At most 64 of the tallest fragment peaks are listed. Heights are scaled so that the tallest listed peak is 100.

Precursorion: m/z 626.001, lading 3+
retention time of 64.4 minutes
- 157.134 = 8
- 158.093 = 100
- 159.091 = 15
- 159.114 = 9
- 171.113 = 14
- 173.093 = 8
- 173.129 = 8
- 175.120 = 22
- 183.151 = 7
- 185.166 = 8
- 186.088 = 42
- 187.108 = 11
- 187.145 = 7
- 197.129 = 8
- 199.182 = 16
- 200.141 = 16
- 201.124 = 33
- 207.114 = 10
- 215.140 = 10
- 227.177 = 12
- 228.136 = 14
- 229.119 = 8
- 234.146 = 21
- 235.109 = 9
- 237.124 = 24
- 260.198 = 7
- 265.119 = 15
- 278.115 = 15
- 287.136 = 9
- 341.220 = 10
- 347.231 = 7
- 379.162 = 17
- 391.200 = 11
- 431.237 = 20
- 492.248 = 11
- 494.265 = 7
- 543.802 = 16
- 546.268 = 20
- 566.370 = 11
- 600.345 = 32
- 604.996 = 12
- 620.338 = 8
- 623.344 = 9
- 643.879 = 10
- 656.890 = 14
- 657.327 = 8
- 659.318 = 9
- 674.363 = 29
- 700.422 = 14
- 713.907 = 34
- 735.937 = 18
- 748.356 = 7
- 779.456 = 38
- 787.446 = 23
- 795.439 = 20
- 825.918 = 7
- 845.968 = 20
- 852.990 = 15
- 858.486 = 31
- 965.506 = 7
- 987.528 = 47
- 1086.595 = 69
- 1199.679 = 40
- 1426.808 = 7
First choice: NLIIPPSYLTSINQM[Oxidation]R
Estimated confidence: tentative, 40%
Alternative assignments: something unlisted, tentative, 60%
Assignments: 158.093 y1-17; 175.120 y1; 200.141 a2; 228.136 b2; 341.220 b3; 620.338 precursor-17^3; 1199.679 b11; 1426.808 b13

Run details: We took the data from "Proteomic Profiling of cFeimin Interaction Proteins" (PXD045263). Sample species: Homo sapiens. Experimental condition: strain: HSkMC; material: skeletal muscle cells; genotype: overexpression of Flag-tagged cFeimin; treatment: adenoviral infection; bait Flag-cFeimin; time: 48 h differentiation; extract: anti-Flag (DYKDDDK) agarose pull-down; fraction: gel region 50-75 kDa. Digested with trypsin. Spectra were recorded on Orbitrap Fusion using HCD fragmentation.